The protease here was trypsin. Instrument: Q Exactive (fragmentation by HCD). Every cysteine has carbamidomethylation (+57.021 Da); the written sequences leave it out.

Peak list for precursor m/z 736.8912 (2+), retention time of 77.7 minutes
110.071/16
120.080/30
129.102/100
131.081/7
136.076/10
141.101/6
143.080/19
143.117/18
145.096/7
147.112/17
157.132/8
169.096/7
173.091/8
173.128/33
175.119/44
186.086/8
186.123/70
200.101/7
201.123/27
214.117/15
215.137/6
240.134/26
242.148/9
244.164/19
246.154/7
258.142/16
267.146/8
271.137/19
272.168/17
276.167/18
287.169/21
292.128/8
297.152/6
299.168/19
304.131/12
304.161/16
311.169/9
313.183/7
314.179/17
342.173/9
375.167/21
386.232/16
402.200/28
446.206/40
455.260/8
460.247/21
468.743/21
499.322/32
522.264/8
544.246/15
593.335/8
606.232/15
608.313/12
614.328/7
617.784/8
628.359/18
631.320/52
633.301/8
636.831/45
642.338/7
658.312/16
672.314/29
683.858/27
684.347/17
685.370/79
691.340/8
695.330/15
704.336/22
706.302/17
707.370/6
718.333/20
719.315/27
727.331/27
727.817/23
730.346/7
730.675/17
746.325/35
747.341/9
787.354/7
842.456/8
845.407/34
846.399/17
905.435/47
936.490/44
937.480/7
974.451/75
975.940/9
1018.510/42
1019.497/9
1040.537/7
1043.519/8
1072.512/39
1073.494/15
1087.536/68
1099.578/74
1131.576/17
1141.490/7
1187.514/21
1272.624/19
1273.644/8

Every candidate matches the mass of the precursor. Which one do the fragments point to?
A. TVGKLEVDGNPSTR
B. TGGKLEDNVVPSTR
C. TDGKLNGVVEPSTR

A; TVGKLEVDGNPSTR.

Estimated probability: 99%
Ion assignments: 974.45 is y9, 1087.54 is y10, 631.32 is y6, 636.83 is y12++, 175.12 is y1, 845.41 is y8, 173.13 is a2, 499.32 is b5, 201.12 is b2, 240.13 is b3-H2O, 460.25 is y4, 628.36 is b6, 276.17 is y2, 386.23 is b4, 258.14 is b3, 608.31 is y11++, 842.46 is b8